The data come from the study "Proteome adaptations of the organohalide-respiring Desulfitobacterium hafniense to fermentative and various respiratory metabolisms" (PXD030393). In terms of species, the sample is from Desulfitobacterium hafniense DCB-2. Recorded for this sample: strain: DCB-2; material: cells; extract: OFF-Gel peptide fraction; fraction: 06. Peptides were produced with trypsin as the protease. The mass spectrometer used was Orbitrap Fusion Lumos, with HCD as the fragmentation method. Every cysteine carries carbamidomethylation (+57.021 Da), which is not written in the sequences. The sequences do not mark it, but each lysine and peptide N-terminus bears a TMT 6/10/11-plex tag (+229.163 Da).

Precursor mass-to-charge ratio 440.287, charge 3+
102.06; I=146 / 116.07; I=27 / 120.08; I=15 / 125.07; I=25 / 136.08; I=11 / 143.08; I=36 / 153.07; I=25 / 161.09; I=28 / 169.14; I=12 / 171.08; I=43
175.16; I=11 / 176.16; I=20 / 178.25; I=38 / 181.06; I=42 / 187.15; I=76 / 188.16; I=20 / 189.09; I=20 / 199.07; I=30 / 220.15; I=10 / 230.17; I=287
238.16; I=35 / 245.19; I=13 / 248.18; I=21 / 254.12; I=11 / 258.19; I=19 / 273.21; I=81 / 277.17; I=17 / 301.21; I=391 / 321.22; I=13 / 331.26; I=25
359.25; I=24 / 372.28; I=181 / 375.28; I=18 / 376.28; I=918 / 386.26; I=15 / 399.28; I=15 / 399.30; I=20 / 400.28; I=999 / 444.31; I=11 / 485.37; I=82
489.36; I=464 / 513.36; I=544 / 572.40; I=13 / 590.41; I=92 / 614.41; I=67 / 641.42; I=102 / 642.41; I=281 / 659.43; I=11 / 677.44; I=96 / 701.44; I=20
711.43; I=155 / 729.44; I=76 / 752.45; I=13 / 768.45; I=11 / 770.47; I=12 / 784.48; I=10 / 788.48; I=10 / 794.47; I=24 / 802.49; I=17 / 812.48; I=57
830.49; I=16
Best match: AVIESTLK
Estimated confidence: 99%
Elemental formula: C54[13C]8H109N11[15N]2O17
Bonds covered: 7 of 7
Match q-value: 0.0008
Protein: Trigger factor domain protein (Dhaf_0732, B8FW10)
Protein positions: 28-35
Taxon: Desulfitobacterium hafniense
Neutral mass: 1317.839 Da
Fragment matches: 400.28: b2, 376.28: y1, 513.36: b3, 489.36: y2, 301.21: b1, 230.17: tag ion, 642.41: b4, 372.28: a2, 711.43: b5-H2O, 102.06: E immonium, 677.44: y4, 590.41: y3, 485.37: a3, 273.21: a1, 729.44: b5, 614.41: a4, 812.48: b6-H2O, 171.08: internal ST-H2O, 161.09: internal ST-CO, 359.25: y1-NH3, 701.44: a5, 189.09: internal ST, 802.49: a6, 830.49: b6, 572.40: y3-H2O, 245.19: y2(2+), 659.43: y4-H2O, 788.48: y5-H2O